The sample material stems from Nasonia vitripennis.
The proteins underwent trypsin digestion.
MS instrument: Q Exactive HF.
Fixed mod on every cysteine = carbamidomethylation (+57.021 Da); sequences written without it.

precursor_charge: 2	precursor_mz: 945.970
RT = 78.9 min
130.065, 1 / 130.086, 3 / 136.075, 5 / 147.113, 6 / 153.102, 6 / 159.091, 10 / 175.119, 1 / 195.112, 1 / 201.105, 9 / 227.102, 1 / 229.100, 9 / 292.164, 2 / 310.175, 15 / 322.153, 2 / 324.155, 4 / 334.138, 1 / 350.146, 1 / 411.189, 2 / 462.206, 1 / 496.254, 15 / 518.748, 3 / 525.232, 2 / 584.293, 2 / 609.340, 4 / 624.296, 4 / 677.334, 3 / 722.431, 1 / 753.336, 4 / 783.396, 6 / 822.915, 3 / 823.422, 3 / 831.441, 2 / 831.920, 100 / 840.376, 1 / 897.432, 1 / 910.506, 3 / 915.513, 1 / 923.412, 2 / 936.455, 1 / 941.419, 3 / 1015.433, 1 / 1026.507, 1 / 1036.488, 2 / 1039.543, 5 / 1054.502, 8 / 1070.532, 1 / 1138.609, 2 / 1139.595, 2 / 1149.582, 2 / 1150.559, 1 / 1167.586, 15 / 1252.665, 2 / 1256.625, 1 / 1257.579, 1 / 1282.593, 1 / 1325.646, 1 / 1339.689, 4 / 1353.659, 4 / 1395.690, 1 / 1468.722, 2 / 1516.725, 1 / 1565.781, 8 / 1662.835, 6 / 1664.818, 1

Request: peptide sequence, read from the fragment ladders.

For the precursor at m/z 945.970 in charge state 2+, the neutral mass is 1889.925 Da.

y ladder, starting at 19.018 for water plus a proton, read from the C-terminus:
y1 147.113: +128.095 = K
y2 310.175: +163.062 = Y
y3 496.254: +186.079 = W
y4 609.340: +113.086 = L/I
y5 722.431: +113.091 = L/I
y7 910.506: +188.075 = possibly G + M, or S + T (order not shown)
y8 1039.543: +129.037 = E
y9 1138.609: +99.066 = V
y10 1252.665: +114.056 = N
y11 1339.689: +87.024 = S
y12 1468.722: +129.033 = E
y13 1565.781: +97.059 = P
y14 1662.835: +97.054 = P
From the final y ion to the whole peptide (MH+): 228.10 = possibly D + L/I, or E + V, or M + P, or N + N (order not shown)

b series, N-terminal end first, starting from the mass of a proton (1.007):
b2 229.100: +228.093 = possibly D + L/I, or E + V, or M + P, or N + N (order not shown)
b 1282.593: +1053.493 = a stretch that the mass alone does not identify
b 1395.690: +113.097 = L/I
Whole peptide (MH+, less water) minus the last b ion: 477.23 = a stretch that the mass alone does not identify

So far the sequence reads [228.093 Da]PPESNVE[188.075 Da]LLWYK, with masses in place of the unread parts. L is written for L/I.

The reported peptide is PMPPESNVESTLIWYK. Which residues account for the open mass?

- PM: calculated 228.093, observed 228.093
- ST: calculated 188.080, observed 188.075
The peptide's calculated mass is 1889.923 Da.

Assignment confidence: near certain
Ion assignments:
mz,ion
130.086,y1-NH3
136.075,imm. Y
147.113,y1
159.091,imm. W
195.112,int. PP
201.105,a2
227.102,int. PE
229.100,b2
292.164,y2-H2O
310.175,y2
322.153,int. WY-CO
324.155,int. PPE
350.146,int. WY
411.189,int. PPES
496.254,y3
525.232,int. PPESN
609.340,y4
624.296,int. PPESNV
722.431,y5
783.396,y13^2
822.915,y14-H2O^2
823.422,y14-H2O^2 M+1
831.920,y14^2
897.432,y15^2
910.506,y7
1039.543,y8
1138.609,y9
1252.665,y10
1282.593,b12
1339.689,y11
1395.690,b13
1468.722,y12
1565.781,y13
1662.835,y14